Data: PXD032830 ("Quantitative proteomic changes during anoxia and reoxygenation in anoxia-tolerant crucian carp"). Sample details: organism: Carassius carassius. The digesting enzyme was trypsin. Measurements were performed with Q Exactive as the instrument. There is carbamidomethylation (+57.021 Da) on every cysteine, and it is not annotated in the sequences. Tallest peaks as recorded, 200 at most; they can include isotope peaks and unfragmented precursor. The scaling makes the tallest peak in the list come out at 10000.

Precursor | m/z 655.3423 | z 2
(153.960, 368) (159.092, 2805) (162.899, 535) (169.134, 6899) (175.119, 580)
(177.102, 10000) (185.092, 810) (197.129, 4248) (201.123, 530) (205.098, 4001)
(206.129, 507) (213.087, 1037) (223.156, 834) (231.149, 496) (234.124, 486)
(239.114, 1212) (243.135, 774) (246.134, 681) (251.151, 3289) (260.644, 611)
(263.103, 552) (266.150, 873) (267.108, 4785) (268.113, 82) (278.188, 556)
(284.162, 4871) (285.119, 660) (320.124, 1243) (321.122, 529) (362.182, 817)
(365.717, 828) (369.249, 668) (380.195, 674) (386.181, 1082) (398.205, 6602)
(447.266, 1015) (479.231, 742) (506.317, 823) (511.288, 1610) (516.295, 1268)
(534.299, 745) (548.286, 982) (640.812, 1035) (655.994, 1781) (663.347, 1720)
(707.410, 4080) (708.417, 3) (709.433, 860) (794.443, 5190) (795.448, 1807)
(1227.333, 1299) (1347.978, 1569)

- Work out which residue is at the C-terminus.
  L/I, that is, leucine or isoleucine.

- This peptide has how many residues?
  A total of 12 residues.

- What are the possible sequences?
  GFDPVSPVLHEL (confidence 0.99)

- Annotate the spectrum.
  a2 at 177.102, b2 at 205.098, y2-H2O at 243.135, internal PVS-H2O at 266.150, internal PVS at 284.162, b3 at 320.124, y3-H2O at 380.195, y3 at 398.205, y4 at 511.288, y6 at 707.410, y6 13C at 708.417, y7 at 794.443, y7 13C at 795.448

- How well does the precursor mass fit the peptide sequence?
  The expected m/z is 655.3430, making the error -1.0 ppm.